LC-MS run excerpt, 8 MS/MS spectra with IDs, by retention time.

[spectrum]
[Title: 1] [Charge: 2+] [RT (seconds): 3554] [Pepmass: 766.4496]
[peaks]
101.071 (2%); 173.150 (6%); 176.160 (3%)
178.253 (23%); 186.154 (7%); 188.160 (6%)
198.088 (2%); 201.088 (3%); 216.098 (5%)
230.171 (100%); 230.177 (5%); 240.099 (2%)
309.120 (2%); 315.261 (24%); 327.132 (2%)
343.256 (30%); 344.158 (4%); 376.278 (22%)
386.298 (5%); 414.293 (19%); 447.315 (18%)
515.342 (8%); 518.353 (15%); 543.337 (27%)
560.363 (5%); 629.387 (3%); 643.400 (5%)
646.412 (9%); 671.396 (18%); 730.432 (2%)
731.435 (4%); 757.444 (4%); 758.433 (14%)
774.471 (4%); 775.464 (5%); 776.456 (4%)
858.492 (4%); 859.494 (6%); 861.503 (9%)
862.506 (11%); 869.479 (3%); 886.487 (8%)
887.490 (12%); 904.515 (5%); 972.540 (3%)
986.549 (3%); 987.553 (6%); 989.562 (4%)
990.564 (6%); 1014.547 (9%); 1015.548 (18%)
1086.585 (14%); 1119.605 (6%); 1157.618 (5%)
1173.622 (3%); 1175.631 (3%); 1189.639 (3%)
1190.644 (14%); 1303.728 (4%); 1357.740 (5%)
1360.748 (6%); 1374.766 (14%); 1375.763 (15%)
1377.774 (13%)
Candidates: {"[TMT6plex]-LAEQSQQAAK[TMT6plex]": "99%"}
Source protein: Methyl-accepting chemotaxis sensory transducer (Dhaf_3774, B8FRN0); Protein positions: 434-443
Annotated peaks: 376.278 [y1 +K[TMT6plex]] | 447.315 [y2 +A] | 518.353 [y3 +A] | 646.412 [y4 +Q] | 774.471 [y5 +Q] | 861.503 [y6 +S] | 989.562 [y7 +Q] | 1189.639 [y9 +AE] | 343.256 [b1 +[TMT6plex]-L] | 414.293 [b2 +A] | 543.337 [b3 +E] | 671.396 [b4 +Q] | 758.433 [b5 +S] | 886.487 [b6 +Q] | 1014.547 [b7 +Q] | 629.387 [y4-NH3] | 972.540 [y7-NH3] | 315.261 [a1] | 386.298 [a2] | 515.342 [a3] | 643.400 [a4] | 730.432 [a5] | 858.492 [a6] | 986.549 [a7] | 757.444 [parent-H2O^2+] | 198.088 [internal QS-H2O] | 201.088 [internal AE] | 216.098 [internal QS] | 344.158 [internal QSQ] | 101.071 [immonium Q] | 230.171 [cleaved tag]

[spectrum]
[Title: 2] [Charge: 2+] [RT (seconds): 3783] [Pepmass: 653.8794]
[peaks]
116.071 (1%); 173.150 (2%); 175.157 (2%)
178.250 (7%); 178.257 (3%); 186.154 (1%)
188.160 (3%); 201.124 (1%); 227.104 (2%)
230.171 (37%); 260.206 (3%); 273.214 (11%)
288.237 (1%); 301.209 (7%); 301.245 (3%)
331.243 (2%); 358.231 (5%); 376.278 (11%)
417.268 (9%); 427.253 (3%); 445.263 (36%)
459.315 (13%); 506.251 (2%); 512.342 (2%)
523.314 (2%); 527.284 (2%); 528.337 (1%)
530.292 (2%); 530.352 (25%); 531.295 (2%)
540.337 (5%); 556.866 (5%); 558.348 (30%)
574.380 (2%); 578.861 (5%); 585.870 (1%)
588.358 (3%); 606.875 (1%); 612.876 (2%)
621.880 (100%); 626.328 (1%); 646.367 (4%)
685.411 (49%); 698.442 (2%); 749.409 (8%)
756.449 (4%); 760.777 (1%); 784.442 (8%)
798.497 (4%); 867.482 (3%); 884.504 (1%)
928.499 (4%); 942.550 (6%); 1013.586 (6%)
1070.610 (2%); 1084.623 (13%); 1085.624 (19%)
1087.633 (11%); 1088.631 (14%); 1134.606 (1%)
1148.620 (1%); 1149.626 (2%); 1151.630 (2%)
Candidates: {"[TMT6plex]-AGSIPEM[Oxidation]K[TMT6plex]": "99%"}
Source protein: UPF0182 protein DSY1630 (DSY1630, Q24X23); Protein positions: 820-827
Annotated peaks: 376.278 [y1 +K[TMT6plex]] | 523.314 [y2 +M[Oxidation]] | 749.409 [y4 +PE] | 301.209 [b1 +[TMT6plex]-A] | 358.231 [b2 +G] | 445.263 [b3 +S] | 558.348 [b4 +I] | 784.442 [b6 +PE] | 459.315 [y2-CH4SO] | 588.358 [y3-CH4SO] | 685.411 [y4-CH4SO] | 798.497 [y5-CH4SO] | 942.550 [y7-CH4SO] | 427.253 [b3-H2O] | 540.337 [b4-H2O] | 867.482 [b7-CH4SO] | 273.214 [a1] | 417.268 [a3] | 530.352 [a4] | 756.449 [a6] | 621.880 [parent-CH4SO^2+] | 230.171 [cleaved tag]

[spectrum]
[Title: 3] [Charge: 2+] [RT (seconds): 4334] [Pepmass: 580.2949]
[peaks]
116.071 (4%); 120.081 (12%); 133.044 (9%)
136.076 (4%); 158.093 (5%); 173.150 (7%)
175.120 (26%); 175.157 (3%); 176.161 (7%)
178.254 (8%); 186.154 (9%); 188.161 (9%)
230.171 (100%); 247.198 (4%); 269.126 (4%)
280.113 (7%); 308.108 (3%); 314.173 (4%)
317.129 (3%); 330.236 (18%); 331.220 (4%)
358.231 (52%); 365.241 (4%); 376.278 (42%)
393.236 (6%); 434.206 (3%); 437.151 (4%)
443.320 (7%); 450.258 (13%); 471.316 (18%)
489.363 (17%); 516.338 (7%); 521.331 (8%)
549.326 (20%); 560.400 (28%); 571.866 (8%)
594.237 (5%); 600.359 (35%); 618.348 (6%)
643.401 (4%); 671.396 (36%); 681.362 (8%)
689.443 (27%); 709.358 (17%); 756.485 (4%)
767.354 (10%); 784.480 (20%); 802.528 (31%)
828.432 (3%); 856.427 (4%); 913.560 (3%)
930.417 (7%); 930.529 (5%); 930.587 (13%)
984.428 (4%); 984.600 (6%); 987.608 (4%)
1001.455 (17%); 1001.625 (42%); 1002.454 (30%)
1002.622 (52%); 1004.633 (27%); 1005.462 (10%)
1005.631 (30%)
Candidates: {"[TMT6plex]-YGVC[Carbamidomethyl]FER": "90%"}
Source protein: pyridoxal kinase (Dhaf_2653, B8FW67); Protein positions: 265-271
Annotated peaks: 175.120 [y1 +R] | 767.354 [y6] | 393.236 [b1 +[TMT6plex]-Y] | 450.258 [b2 +G] | 549.326 [b3 +V] | 709.358 [b4 +C[Carbamidomethyl]] | 856.427 [b5 +F] | 158.093 [y1-NH3] | 434.206 [y3-NH3] | 594.237 [y4-NH3] | 365.241 [a1] | 521.331 [a3] | 681.362 [a4] | 828.432 [a5] | 120.081 [immonium F] | 133.044 [immonium C(cam)] | 136.076 [immonium Y] | 230.171 [cleaved tag]

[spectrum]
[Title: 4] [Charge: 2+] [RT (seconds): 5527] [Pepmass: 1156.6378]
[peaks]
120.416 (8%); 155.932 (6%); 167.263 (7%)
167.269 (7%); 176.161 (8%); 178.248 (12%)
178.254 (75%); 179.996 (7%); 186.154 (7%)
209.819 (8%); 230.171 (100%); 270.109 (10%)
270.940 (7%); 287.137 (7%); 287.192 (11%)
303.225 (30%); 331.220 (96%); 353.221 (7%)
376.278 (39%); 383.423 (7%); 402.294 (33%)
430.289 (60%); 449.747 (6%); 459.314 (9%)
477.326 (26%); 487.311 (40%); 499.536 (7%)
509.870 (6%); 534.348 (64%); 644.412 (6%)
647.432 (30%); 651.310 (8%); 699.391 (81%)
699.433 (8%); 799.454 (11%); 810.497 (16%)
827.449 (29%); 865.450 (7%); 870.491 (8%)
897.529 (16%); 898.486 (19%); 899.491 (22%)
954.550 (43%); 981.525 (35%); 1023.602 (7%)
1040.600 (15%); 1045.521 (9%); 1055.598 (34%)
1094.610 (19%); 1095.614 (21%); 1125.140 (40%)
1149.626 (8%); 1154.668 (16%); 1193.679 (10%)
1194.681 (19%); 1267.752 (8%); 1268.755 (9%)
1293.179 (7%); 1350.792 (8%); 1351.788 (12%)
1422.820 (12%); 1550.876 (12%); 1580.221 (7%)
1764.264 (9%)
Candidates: {"[TMT6plex]-TVGPDQAM[Oxidation]IVTGSYLGTK[TMT6plex]": "99%"}
Source protein: Band 7 protein (Dhaf_3314, B8G2I2); Protein positions: 28-45
Annotated peaks: 376.278 [y1 +K[TMT6plex]] | 477.326 [y2 +T] | 534.348 [y3 +G] | 647.432 [y4 +L] | 810.497 [y5 +Y] | 897.529 [y6 +S] | 954.550 [y7 +G] | 1055.598 [y8 +T] | 1154.668 [y9 +V] | 1267.752 [y10 +I] | 331.220 [b1 +[TMT6plex]-T] | 430.289 [b2 +V] | 487.311 [b3 +G] | 699.391 [b5 +PD] | 827.449 [b6 +Q] | 898.486 [b7 +A] | 1045.521 [b8 +M[Oxidation]] | 1350.792 [y11-CH4SO] | 981.525 [b8-CH4SO] | 1094.610 [b9-CH4SO] | 1193.679 [b10-CH4SO] | 303.225 [a1] | 402.294 [a2] | 459.314 [a3] | 799.454 [a6] | 870.491 [a7] | 270.109 [internal GPD] | 230.171 [cleaved tag] | 899.491 [b7 isotope] | 1095.614 [b9-CH4SO isotope] | 1268.755 [y10 isotope] | 1351.788 [y11-CH4SO isotope]

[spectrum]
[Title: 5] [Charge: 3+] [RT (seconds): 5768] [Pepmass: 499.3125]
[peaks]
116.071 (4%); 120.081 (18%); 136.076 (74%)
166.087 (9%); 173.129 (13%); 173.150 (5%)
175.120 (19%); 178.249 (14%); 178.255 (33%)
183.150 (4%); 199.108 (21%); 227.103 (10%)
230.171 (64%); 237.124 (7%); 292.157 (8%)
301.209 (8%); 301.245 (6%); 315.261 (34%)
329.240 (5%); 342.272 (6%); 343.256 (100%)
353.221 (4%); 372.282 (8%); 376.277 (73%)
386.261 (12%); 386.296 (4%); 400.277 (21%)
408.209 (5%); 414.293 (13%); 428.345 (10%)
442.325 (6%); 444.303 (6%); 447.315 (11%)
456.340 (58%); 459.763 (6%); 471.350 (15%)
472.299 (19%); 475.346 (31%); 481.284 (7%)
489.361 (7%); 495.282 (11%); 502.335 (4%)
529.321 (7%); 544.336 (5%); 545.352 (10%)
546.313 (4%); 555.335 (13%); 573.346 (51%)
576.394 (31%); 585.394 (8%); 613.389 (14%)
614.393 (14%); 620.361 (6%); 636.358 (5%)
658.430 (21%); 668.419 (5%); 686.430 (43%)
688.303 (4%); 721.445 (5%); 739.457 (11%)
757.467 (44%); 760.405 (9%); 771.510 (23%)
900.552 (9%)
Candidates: {"[TMT6plex]-LETLAYTVK[TMT6plex]": "99%"}
Source protein: NADH dehydrogenase (Quinone) (Dhaf_1397, B8FNS8); Protein positions: 488-496
Annotated peaks: 376.277 [y1 +K[TMT6plex]] | 475.346 [y2 +V] | 576.394 [y3 +T] | 739.457 [y4 +Y] | 343.256 [b1 +[TMT6plex]-L] | 472.299 [b2 +E] | 573.346 [b3 +T] | 686.430 [b4 +L] | 757.467 [b5 +A] | 721.445 [y4-H2O] | 555.335 [b3-H2O] | 668.419 [b4-H2O] | 315.261 [a1] | 444.303 [a2] | 545.352 [a3] | 136.076 [immonium Y] | 230.171 [cleaved tag]

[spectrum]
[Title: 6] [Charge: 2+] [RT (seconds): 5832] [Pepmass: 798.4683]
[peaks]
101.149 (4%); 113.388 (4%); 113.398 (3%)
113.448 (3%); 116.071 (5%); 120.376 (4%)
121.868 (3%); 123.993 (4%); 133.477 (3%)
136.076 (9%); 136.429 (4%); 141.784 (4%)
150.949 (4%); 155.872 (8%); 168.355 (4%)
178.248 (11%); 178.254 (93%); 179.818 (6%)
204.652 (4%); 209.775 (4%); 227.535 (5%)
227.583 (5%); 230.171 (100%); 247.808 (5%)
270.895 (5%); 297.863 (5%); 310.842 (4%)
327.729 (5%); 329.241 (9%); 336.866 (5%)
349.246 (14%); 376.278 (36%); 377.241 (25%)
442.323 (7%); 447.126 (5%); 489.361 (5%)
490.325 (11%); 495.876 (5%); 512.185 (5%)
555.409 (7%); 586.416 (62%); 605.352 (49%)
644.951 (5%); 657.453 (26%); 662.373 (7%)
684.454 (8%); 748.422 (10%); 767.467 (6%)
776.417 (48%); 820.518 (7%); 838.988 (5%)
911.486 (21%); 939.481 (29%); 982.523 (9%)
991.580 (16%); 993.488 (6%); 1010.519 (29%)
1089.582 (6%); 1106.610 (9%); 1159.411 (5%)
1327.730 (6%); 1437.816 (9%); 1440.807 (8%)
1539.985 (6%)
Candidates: {"[TMT6plex]-FLDGNYAPIK[TMT6plex]": "99%"}
Source protein: AAA ATPase (Dhaf_2031, B8FRF3); Protein positions: 1131-1140
Annotated peaks: 376.278 [y1 +K[TMT6plex]] | 489.361 [y2 +I] | 586.416 [y3 +P] | 657.453 [y4 +A] | 820.518 [y5 +Y] | 991.580 [y7 +GN] | 1106.610 [y8 +D] | 377.241 [b1 +[TMT6plex]-F] | 490.325 [b2 +L] | 605.352 [b3 +D] | 662.373 [b4 +G] | 776.417 [b5 +N] | 939.481 [b6 +Y] | 1010.519 [b7 +A] | 1089.582 [y8-NH3] | 993.488 [b7-NH3] | 349.246 [a1] | 748.422 [a5] | 911.486 [a6] | 982.523 [a7] | 136.076 [immonium Y] | 230.171 [cleaved tag]

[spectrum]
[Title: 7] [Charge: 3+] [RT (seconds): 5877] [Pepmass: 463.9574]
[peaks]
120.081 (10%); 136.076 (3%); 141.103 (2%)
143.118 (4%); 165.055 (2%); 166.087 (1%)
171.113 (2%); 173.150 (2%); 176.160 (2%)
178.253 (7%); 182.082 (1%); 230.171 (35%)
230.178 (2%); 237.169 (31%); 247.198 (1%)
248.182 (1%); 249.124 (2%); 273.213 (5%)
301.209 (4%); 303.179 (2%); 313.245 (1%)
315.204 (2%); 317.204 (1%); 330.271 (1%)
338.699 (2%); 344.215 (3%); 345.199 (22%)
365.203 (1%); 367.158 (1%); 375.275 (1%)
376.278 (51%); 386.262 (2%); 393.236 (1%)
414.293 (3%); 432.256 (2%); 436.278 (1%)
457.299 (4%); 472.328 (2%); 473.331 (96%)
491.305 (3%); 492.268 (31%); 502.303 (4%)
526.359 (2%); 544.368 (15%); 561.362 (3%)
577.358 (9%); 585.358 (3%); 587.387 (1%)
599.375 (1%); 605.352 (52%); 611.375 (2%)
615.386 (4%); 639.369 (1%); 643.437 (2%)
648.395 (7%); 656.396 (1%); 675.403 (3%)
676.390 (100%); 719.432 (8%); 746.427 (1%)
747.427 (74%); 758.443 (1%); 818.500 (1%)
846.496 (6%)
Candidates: {"[TMT6plex]-DFLAAVAPK[TMT6plex]": "99%"}
Source protein: Beta-lactamase domain protein (Dhaf_1135, B8FZX1); Protein positions: 254-262
Annotated peaks: 376.278 [y1 +K[TMT6plex]] | 473.331 [y2 +P] | 237.169 [y2^2+] | 544.368 [y3 +A] | 643.437 [y4 +V] | 345.199 [b1 +[TMT6plex]-D] | 492.268 [b2 +F] | 605.352 [b3 +L] | 676.390 [b4 +A] | 747.427 [b5 +A] | 846.496 [b6 +V] | 526.359 [y3-H2O] | 317.204 [a1] | 577.358 [a3] | 648.395 [a4] | 719.432 [a5] | 818.500 [a6] | 143.118 [internal AV-CO] | 171.113 [internal AV] | 120.081 [immonium F] | 230.171 [cleaved tag]

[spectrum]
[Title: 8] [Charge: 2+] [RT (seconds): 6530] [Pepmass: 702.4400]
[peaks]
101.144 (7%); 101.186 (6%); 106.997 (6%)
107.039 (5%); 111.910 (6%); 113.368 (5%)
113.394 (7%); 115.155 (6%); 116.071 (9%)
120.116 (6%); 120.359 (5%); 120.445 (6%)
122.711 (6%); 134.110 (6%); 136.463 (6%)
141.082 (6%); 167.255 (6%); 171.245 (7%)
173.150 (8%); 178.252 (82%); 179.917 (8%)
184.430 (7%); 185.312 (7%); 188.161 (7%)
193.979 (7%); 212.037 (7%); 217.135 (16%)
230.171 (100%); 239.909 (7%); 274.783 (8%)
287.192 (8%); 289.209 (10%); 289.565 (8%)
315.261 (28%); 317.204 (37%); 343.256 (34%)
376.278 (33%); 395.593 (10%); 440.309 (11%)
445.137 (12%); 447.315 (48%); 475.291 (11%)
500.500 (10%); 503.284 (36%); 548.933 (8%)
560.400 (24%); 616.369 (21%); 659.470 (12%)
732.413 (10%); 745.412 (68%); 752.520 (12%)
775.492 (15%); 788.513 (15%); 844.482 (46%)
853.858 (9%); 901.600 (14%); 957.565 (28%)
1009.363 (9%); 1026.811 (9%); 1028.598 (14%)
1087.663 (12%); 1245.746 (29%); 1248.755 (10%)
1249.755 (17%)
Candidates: {"[TMT6plex]-SWLEVIAK[TMT6plex]": "99%"}
Source protein: DNA mismatch repair protein MutS domain protein (Dhaf_3595, B8FQS5); Protein positions: 362-369
Annotated peaks: 376.278 [y1 +K[TMT6plex]] | 447.315 [y2 +A] | 560.400 [y3 +I] | 659.470 [y4 +V] | 788.513 [y5 +E] | 901.600 [y6 +L] | 317.204 [b1 +[TMT6plex]-S] | 503.284 [b2 +W] | 616.369 [b3 +L] | 745.412 [b4 +E] | 844.482 [b5 +V] | 957.565 [b6 +I] | 1028.598 [b7 +A] | 289.209 [a1] | 475.291 [a2] | 230.171 [cleaved tag]

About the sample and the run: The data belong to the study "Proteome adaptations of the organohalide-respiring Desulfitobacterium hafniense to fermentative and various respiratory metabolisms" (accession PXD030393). This one is from Desulfitobacterium hafniense DCB-2. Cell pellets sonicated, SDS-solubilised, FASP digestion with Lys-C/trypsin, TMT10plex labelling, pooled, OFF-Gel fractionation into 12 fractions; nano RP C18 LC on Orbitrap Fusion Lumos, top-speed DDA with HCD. The sample: strain: DCB-2; material: cells; extract: OFF-Gel peptide fraction; fraction: 06. The digesting enzyme was trypsin. The instrument in this experiment was Orbitrap Fusion Lumos; ions were fragmented by HCD.